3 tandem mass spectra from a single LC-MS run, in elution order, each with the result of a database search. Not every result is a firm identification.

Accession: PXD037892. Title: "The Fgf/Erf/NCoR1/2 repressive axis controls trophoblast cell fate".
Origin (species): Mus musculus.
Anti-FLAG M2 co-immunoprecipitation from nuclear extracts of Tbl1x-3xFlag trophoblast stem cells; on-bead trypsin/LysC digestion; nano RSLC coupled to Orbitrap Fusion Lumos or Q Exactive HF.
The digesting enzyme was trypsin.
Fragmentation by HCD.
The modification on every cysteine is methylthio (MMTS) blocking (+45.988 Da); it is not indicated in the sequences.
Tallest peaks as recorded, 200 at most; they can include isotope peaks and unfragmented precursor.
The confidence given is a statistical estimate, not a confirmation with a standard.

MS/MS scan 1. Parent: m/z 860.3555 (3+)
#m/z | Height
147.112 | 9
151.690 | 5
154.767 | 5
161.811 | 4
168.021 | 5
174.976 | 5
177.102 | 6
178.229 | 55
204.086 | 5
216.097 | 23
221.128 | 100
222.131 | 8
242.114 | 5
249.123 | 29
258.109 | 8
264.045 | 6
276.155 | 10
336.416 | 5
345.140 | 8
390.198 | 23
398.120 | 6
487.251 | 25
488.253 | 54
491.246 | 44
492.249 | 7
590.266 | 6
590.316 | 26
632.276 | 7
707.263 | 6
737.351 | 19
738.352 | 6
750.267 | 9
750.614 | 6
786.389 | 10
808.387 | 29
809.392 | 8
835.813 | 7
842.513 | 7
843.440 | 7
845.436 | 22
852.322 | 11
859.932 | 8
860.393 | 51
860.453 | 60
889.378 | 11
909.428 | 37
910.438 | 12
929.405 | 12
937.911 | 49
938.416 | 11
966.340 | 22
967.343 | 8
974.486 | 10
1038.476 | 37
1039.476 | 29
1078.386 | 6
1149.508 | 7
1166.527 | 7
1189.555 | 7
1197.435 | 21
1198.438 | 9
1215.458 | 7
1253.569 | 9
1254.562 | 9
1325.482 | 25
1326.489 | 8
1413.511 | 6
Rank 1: TFCSQHTDSSGQSQETAM[+15.9949]VTNEK selected as M+1 (confidence 0.99)
Order not shown by the fragments: T1-F2, S4-H6, T7-D8, S9-G11
Ion assignments: 147.112 [y1], 216.097 [internal SQ], 221.128 [a2], 222.131 [a2 isotope], 249.123 [b2], 258.109 [internal QE], 276.155 [y2], 345.140 [internal SQE], 390.198 [y3], 398.120 [b3], 491.246 [y4], 492.249 [y4 isotope], 590.316 [y5], 737.351 [y6], 738.352 [y6 isotope], 750.267 [b6], 808.387 [y7], 809.392 [y7 isotope], 845.436 [y8-CH4SO], 909.428 [y8], 910.438 [y8 isotope], 966.340 [b8], 967.343 [b8 isotope], 1038.476 [y9], 1039.476 [y9 isotope], 1149.508 [y10-NH3], 1166.527 [y10], 1197.435 [b11], 1198.438 [b11 isotope], 1253.569 [y11], 1254.562 [y11 isotope], 1325.482 [b12], 1326.489 [b12 isotope]

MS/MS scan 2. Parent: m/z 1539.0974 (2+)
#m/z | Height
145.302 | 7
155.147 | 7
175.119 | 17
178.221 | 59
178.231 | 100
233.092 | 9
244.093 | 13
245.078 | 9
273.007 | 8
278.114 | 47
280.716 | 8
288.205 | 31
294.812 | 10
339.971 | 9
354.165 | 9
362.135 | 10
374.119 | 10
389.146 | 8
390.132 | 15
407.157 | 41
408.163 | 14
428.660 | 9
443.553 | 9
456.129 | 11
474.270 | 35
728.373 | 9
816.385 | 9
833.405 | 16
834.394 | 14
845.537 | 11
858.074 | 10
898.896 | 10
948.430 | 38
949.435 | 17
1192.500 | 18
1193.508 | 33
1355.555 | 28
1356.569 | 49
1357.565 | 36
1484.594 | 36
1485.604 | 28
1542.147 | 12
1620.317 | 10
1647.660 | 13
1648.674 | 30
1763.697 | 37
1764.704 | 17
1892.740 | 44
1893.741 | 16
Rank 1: YNEYDEELEEDYEYEDDETEGEIR selected as M+1 (confidence 0.90)
Order not shown by the fragments: Y1-N2, Y4-D11, E15-D16, E18-E20, G21-E22
Ion assignments: 175.119 [y1], 278.114 [b2], 288.205 [y2], 374.119 [internal DEE], 389.146 [b3-H2O], 390.132 [b3-NH3], 407.157 [b3], 408.163 [b3 isotope], 474.270 [y4], 816.385 [y7-NH3], 833.405 [y7], 948.430 [y8], 949.435 [y8 isotope], 1192.500 [y10], 1193.508 [y10 isotope], 1355.555 [y11], 1356.569 [y11 isotope], 1357.565 [y11 2nd isotope], 1484.594 [y12], 1485.604 [y12 isotope], 1647.660 [y13], 1648.674 [y13 isotope]

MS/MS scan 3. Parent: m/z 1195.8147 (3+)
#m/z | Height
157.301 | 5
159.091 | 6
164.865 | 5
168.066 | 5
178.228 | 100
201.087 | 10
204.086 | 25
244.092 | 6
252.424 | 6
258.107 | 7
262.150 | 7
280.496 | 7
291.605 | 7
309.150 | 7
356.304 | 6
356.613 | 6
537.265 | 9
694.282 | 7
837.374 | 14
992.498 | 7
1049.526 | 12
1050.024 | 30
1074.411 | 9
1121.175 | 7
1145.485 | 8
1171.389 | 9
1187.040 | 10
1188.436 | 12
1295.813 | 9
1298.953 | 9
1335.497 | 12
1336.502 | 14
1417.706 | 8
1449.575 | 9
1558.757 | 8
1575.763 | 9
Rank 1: AEAEDDDDLYIVDNNGEEQLFDCSGQDFENK selected as M+2 (confidence 0.55); AEAEDDDDLYIVDNN[+0.9840]GEEQLFDCSGQDFENK selected as M+1 (confidence 0.05); none of these (confidence 0.40)
A deamidated peptide is hard to tell from a heavier isotope of the unmodified one.
Ion assignments under the best match: 201.087 [b2], 537.265 [y4], 837.374 [y7], 1188.436 [y10], 1335.497 [y11], 1336.502 [y11 isotope]